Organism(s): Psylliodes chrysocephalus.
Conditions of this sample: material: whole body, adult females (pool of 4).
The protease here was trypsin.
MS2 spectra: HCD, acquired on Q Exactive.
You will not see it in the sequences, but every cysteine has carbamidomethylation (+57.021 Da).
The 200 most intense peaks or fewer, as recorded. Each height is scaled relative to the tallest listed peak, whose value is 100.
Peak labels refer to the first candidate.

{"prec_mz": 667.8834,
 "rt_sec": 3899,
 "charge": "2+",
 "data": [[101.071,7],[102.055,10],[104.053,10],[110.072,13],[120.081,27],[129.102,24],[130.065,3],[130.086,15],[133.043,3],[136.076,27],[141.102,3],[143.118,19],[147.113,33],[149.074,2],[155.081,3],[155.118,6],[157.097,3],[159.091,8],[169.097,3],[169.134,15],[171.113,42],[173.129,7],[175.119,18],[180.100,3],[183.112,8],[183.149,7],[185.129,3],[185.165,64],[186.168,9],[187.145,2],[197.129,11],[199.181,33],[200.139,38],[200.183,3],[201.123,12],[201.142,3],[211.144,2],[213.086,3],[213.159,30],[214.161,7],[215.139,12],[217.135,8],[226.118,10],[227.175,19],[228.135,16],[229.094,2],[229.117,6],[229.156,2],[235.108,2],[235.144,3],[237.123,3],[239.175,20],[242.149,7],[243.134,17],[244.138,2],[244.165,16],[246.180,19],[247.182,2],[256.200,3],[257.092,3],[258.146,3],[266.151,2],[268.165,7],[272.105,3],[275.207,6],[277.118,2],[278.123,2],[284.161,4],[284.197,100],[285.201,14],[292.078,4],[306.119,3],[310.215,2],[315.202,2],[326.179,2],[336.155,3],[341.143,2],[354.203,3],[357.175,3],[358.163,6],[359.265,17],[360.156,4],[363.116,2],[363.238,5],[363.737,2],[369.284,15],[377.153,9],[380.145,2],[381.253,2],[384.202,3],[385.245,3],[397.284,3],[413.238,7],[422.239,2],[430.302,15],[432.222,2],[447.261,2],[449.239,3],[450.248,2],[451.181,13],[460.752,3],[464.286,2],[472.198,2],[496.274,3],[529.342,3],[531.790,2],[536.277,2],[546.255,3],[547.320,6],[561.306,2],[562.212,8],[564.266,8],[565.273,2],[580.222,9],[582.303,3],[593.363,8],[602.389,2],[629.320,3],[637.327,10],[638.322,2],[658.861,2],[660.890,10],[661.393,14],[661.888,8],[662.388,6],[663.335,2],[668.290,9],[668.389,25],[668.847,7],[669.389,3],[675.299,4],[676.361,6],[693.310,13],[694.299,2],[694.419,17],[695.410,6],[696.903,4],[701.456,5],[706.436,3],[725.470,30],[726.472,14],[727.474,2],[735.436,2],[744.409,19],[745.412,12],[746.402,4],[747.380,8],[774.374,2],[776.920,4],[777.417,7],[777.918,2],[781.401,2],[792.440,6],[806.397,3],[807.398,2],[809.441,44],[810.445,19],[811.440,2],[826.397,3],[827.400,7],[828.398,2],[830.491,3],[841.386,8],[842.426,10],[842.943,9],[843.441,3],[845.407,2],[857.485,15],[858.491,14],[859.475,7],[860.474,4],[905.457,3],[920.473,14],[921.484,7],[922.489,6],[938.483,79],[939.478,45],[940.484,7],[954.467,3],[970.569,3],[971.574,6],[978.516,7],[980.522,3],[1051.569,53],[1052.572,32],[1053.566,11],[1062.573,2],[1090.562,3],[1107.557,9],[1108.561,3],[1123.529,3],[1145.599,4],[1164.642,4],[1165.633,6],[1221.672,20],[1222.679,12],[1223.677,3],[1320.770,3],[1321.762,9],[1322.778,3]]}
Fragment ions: 284.20 (b3), 938.48 (y8), 1051.57 (y9), 939.48 (y8 13C), 809.44 (y7), 171.11 (b2), 147.11 (y1), 1052.57 (y9 13C), 136.08 (immonium Y), 129.10 (y1-H2O), 1221.67 (y11), 246.18 (y2), 143.12 (a2), 810.45 (y7 13C), 694.42 (y6), 359.27 (y3), 369.28 (a4), 430.30 (y4), 130.09 (y1-NH3), 920.47 (y8-H2O), 285.20 (b3 13C), 451.18 (int. DTYA), 1222.68 (y11 13C), 1053.57 (y9 13C2), 102.06 (immonium E), 593.36 (y5), 413.24 (int. GLLE), 940.48 (y8 13C2), 358.16 (int. LED), 1164.64 (y10), 256.20 (a3), 1223.68 (y11 13C2), 449.24 (int. TYAL), 397.28 (b4), 905.46 (b8), 336.16 (int. TYA), 380.15 (int. DTY), 229.16 (y2-NH3), 447.26 (int. YALV), 247.18 (y2 13C)
Candidate sequences:
1. LGLLEDTYALVK, probability 0.99
Modified residues: none | Chemical formula: C62H103N13O19 | Monoisotopic mass: 1333.7493 Da | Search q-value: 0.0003 | Stretches of unproven order: none